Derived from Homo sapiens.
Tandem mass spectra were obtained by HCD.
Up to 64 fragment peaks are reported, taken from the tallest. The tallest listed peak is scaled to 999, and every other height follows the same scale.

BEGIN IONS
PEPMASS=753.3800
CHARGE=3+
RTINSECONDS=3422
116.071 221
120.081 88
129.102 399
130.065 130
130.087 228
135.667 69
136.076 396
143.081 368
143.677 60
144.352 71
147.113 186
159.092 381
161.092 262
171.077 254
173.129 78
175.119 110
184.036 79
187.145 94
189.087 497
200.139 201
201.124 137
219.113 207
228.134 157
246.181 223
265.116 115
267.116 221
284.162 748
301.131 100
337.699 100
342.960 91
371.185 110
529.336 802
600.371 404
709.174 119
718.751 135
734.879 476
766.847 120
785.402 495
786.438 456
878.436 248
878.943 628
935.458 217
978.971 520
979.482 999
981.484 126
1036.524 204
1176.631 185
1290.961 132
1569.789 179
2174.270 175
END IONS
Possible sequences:
1. STLSNWTYEFDKWAPSVVK | secure
Elemental formula: C106H152N24O31 | Intensity explained: 63% | Backbone bonds with an ion: 13 of 18 | Organism: Homo sapiens | Measured neutral mass: 2257.118 Da
Assignments: 120.08 immonium F, 129.10 y1-H2O, 130.09 y1-NH3, 136.08 immonium Y, 147.11 y1, 159.09 immonium W, 161.09 a2, 171.08 b2-H2O, 173.13 y3 2+, 189.09 b2, 201.12 int LS, 246.18 y2, 265.12 int TY, 284.16 b3-H2O, 301.13 int NW, 371.19 b4-H2O, 529.34 y5, 600.37 y6, 734.88 y12 2+, 785.40 y13 2+, 786.44 y7, 878.44 y14 2+, 935.46 y15 2+, 978.97 y16 2+, 1176.63 y10, 1569.79 y13